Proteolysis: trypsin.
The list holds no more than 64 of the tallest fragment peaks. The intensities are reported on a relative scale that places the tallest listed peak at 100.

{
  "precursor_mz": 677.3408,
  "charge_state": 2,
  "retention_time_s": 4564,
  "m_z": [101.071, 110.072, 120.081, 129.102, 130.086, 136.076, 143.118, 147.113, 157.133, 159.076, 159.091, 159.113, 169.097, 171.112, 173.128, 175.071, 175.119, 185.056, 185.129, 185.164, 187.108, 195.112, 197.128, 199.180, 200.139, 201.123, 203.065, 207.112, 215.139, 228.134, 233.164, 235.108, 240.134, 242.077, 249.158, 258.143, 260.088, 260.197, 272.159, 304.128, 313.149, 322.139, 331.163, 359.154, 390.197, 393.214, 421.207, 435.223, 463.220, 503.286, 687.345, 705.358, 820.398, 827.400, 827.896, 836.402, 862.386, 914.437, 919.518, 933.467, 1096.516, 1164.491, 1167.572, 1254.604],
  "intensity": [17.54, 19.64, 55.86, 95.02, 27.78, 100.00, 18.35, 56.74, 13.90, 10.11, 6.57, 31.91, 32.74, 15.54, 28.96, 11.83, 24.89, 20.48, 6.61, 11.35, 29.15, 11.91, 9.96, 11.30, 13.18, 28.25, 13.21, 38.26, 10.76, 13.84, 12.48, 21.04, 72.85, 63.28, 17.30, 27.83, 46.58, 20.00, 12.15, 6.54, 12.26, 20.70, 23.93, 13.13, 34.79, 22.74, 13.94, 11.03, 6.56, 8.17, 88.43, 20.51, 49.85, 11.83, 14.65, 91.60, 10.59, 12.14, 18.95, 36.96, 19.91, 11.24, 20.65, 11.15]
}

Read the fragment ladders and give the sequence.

From precursor m/z 677.3408 and charge 2+, the neutral mass comes to 1352.667 Da.

Start at 19.018 (water plus a proton) and follow the y series from the C-terminus:
y1 147.113: +128.095 = K
y3 390.197: +243.084 = a mass that would fit D + Q, or E + N, or G + W
y4 503.286: +113.089 = L/I
y ion 705.358: +202.072 = a mass that would fit A + M, or D + S
y ion 820.398: +115.040 = D
y ion 933.467: +113.069 = L/I
y ion 1096.516: +163.049 = Y
y ion 1167.572: +71.056 = A
y ion 1254.604: +87.032 = S
Remainder from the last y ion to MH+: 99.07 = V

Here is the b series, read from the N-terminus and starting from a proton (1.007):
b2 187.108: +186.101 = a mass that would fit S + V
b3 258.143: +71.035 = A
b4 421.207: +163.064 = Y

Together the steps give VSAYLD(202.072 Da)L(243.084 Da)K, with each open stretch written as its mass. L stands for leucine or isoleucine, which have the same mass.

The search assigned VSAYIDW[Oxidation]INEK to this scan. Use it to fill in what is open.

W[Oxidation] weighs 202.074, for the gap of 202.072.
NE weighs 243.086, for the gap of 243.084.
Its calculated mass is 1352.661 Da, and the precursor gives 1352.667.

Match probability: 90%
Ions assigned: 136.076 immonium Y, 129.102 y1-H2O, 687.345 y5-H2O, 240.134 b3-H2O, 147.113 y1, 820.398 y6, 207.112 int(AY-CO), 933.467 y7, 390.197 y3, 169.097 b2-H2O, 159.113 a2, 187.108 b2, 258.143 b3, 130.086 y1-NH3, 393.214 a4, 235.108 int(AY), 322.139 int(SAY), 1167.572 y9, 705.358 y5, 1096.516 y8, 421.207 b4, 228.134 int(IN), 200.139 int(IN-CO), 1254.604 y10, 435.223 int(SAYI), 159.076 int(SA), 503.286 y4, 159.091 immonium W, 463.220 int(AYID), 304.128 int(SAY-H2O)